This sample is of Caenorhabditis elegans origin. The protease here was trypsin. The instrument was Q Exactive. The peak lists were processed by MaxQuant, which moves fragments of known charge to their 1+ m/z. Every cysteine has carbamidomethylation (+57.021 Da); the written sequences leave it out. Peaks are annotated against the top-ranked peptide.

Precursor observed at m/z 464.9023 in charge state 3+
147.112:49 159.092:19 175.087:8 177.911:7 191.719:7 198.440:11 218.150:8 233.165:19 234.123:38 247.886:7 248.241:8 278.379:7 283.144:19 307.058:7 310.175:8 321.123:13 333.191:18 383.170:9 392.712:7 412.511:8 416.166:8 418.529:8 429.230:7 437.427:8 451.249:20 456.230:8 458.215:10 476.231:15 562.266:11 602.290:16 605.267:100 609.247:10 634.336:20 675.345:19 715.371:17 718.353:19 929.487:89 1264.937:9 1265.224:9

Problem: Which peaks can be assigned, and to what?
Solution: 147.112 -> y1 | 333.191 -> y2 | 562.266 -> y4 | 675.345 -> y5 | 476.231 -> b4 | 605.267 -> b5 | 718.353 -> b6 | 458.215 -> b4-H2O | 159.092 -> immonium W

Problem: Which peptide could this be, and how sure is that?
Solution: RTMSELLNDWK [99%]

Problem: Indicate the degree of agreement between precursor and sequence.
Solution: The m/z calculates to 464.9029, so the error is -1.2 ppm.